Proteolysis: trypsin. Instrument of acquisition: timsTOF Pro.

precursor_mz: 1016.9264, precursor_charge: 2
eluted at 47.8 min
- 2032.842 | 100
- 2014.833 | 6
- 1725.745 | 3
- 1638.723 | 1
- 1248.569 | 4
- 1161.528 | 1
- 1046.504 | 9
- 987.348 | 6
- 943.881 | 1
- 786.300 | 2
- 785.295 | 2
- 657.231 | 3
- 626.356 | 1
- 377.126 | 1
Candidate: FC[Carbamidomethyl]SFDQSDPC[Carbamidomethyl]YTALGHK
P(correct): 99%
Modifications: carbamidomethylation on C2 and carbamidomethylation on C10 | Elemental formula: C88H125N23O29S2 | Calculated monoisotopic mass: 2031.8455 Da | Error: -3.6 ppm | Bond coverage: 8 of 16 | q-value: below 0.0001 | Neutral mass: 2031.838 Da | Residues whose order the peaks leave open: F1-C2, F4-D5, P9-Y11, T12-H16
Fragment matches:
b3-H2O: 377.126
y6: 626.356
b5: 657.231
b6: 785.295
b16^2: 943.881
b8: 987.348
y9: 1046.504
y10: 1161.528
y11: 1248.569
y14: 1638.723
y15: 1725.745
prec: 2032.842